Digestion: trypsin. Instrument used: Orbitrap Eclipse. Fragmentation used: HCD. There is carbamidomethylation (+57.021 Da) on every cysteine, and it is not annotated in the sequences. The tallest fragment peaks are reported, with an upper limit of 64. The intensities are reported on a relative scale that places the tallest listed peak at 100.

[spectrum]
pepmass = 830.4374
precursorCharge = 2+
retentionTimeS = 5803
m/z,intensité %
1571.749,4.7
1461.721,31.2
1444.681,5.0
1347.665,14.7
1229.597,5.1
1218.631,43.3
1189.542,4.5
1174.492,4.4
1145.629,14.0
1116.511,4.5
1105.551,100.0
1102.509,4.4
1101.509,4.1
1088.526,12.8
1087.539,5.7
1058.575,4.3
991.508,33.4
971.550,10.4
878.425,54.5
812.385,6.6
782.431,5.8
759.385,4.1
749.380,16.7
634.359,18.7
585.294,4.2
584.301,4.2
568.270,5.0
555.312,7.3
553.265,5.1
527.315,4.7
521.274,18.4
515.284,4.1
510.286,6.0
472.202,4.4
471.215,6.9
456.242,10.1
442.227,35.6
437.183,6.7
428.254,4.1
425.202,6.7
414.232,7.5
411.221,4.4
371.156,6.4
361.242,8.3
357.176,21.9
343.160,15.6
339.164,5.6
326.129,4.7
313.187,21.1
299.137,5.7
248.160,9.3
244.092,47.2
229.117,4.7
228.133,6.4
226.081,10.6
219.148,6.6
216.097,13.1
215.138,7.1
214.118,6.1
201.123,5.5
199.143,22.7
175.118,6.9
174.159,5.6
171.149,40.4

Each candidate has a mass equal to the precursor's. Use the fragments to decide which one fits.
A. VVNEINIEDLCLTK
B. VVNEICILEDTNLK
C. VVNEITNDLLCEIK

Candidate A: VVNEINIEDLCLTK. The number of matched b and y ions is 16 for A, 8 for B and 8 for C.

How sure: 90%
Identified fragments: 171.149 = a(2)+ | 199.143 = b(2)+ | 201.123 = internal-DL-CO | 214.118 = internal-VN | 215.138 = internal-LT | 216.097 = internal-NE-CO | 226.081 = internal-NE-H2O | 228.133 = internal-IN | 229.117 = internal-DL | 244.092 = internal-NE | 248.160 = y(2)+ | 313.187 = b(3)+ | 339.164 = internal-NEI-H2O | 343.160 = internal-VNE | 357.176 = internal-NEI | 361.242 = y(3)+ | 414.232 = a(4)+ | 425.202 = b(4)-NH3+ | 442.227 = b(4)+ | 456.242 = internal-VNEI | 471.215 = internal-NEIN | 472.202 = internal-NIED | 521.274 = y(4)+ | 527.315 = a(5)+ | 555.312 = b(5)+ | 634.359 = y(5)+ | 749.380 = y(6)+ | 782.431 = b(7)+ | 878.425 = y(7)+ | 991.508 = y(8)+ | 1087.539 = y(9)-H2O+ | 1088.526 = y(9)-NH3+ | 1105.551 = y(9)+ | 1218.631 = y(10)+ | 1347.665 = y(11)+ | 1444.681 = y(12)-NH3+ | 1461.721 = y(12)+